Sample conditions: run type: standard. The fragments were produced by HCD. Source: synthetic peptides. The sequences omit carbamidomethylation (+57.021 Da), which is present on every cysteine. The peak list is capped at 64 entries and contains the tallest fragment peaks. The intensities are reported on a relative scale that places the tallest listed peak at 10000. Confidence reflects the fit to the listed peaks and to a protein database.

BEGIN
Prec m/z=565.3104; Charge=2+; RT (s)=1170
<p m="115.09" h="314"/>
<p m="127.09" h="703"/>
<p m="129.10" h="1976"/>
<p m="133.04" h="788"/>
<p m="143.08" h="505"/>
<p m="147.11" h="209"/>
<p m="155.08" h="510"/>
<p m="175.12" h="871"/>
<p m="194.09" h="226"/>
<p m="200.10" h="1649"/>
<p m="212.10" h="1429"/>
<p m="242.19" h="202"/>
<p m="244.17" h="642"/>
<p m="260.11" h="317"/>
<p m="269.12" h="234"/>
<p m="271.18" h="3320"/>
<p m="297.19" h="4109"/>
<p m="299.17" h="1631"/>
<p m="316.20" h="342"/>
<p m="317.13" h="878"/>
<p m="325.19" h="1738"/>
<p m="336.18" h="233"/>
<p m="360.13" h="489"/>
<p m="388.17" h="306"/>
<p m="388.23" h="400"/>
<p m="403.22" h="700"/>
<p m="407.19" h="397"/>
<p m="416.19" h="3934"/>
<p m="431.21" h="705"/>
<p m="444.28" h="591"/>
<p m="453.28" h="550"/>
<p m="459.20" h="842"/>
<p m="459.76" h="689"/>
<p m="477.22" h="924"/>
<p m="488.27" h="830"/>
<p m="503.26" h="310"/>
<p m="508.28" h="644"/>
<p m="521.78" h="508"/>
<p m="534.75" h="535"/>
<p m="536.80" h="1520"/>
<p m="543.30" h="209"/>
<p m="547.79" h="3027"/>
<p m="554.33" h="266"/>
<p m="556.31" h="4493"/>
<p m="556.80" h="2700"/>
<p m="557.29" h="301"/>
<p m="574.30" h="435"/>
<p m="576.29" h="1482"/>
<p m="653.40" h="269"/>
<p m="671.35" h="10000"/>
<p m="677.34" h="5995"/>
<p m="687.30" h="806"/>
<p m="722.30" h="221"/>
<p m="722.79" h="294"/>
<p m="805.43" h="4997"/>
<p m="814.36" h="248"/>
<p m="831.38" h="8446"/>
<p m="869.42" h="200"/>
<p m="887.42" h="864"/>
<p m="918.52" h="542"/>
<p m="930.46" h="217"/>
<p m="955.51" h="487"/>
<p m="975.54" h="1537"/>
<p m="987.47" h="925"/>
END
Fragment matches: y6 677.34; y7 805.43; prec-H2O 2+ 556.31; a4 297.19; prec-NH3 2+ 556.80; b4 325.19; y9 975.54; y10 2+ 536.80; y5 576.29; b3 212.10; y4 477.22; y1 175.12; y9 2+ 488.27; immonium C(cam) 133.04; a2 127.09; y7 2+ 403.22; y8 2+ 459.76; b5 453.28; y8 918.52; b2 155.08; b10 955.51; b7 653.40; b6 554.33; b3-H2O 194.09
Match: GPGLKTVCAAR (secure)
PTMs: only the fixed ones | Formula: C47H84N16O14S | Cleavages seen: 8 of 10